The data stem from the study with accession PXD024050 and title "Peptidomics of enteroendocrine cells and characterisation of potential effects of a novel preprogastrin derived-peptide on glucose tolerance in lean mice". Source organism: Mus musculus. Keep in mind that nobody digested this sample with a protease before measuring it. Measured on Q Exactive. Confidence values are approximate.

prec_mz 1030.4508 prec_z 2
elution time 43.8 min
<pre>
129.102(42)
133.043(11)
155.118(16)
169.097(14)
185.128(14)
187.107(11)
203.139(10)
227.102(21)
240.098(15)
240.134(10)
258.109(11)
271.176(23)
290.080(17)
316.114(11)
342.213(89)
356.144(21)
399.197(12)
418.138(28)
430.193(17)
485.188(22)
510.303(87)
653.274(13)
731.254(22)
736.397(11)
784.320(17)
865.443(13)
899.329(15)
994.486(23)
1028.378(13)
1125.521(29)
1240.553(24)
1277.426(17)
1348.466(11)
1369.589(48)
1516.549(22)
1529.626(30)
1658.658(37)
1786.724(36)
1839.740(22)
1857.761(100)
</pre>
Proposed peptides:
1. KAAAPAPEEEMDEC[Carbamidomethyl]EQALA, 99%
PTMs: carbamidomethylation on C14
Mass error: -0.2 ppm
Share of listed intensity explained: 80%
Bond coverage: 13 of 18
Source protein: Elongation factor 1-gamma (Eef1g, Q9D8N0)
Position in protein: 253-271
Precursor neutral mass: 2058.887 Da
Residues the ladder does not order: K1-A3, P5-A6, P7-E8, L18-A19
Fragment matches: 1857.76 = b17, 342.21 = b4, 510.30 = b6, 1369.59 = b13, 1658.66 = b15, 1786.72 = b16, 1529.63 = b14, 1125.52 = b11, 418.14 = internal C[Carbamidomethyl]EQ, 1240.55 = b12, 994.49 = b10, 271.18 = b3, 1839.74 = b17-H2O, 731.25 = internal PEEEMD, 485.19 = internal PEEE, 356.14 = internal PEE, 227.10 = internal PE, 290.08 = internal EC[Carbamidomethyl], 240.10 = internal EQ-H2O, 185.13 = y2-H2O, 169.10 = internal AP, 653.27 = internal PAPEEE, 865.44 = b9, 133.04 = imm. C(cam), 736.40 = b8, 258.11 = internal EQ, 240.13 = internal AAP, 203.14 = y2